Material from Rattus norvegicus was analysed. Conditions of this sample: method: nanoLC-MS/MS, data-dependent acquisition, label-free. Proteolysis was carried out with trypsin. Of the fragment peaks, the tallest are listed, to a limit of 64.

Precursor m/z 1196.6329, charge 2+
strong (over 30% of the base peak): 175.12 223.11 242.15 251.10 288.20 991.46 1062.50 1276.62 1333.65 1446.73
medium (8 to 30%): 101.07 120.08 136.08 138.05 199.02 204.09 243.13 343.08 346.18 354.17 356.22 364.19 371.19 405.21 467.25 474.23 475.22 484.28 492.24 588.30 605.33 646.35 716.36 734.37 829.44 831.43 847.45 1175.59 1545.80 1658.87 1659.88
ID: SYIQLELVLGTLAC(cam)GQTQEIR (almost certain, 99%)
Theoretical neutral mass: 2391.2468 Da
Explained intensity: 89%
Bond coverage: 16 of 20
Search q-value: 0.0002
Measured neutral mass: 2391.251 Da
Peak identities: y1 +R at 175.12 | y2 +I at 288.20 | y5 +TQE at 646.35 | y7 +GQ at 831.43 | y8 +C(cam) at 991.46 | y9 +A at 1062.50 | y10 +L at 1175.59 | y11 +T at 1276.62 | y12 +G at 1333.65 | y13 +L at 1446.73 | y14 +V at 1545.80 | y15 +L at 1658.87 | b2 +SY at 251.10 | b3 +I at 364.19 | b4 +Q at 492.24 | b5 +L at 605.33 | b6 +E at 734.37 | b7 +L at 847.45 | b3-H2O at 346.18 | b4-H2O at 474.23 | b4-NH3 at 475.22 | b6-H2O at 716.36 | b7-H2O at 829.44 | a2 at 223.11 | internal IQ at 242.15 | internal LE at 243.13 | internal LEL at 356.22 | internal QLE at 371.19 | internal YIQ at 405.21 | internal IQLE at 484.28 | imm. Q at 101.07 | imm. Y at 136.08 | y15 isotope at 1659.88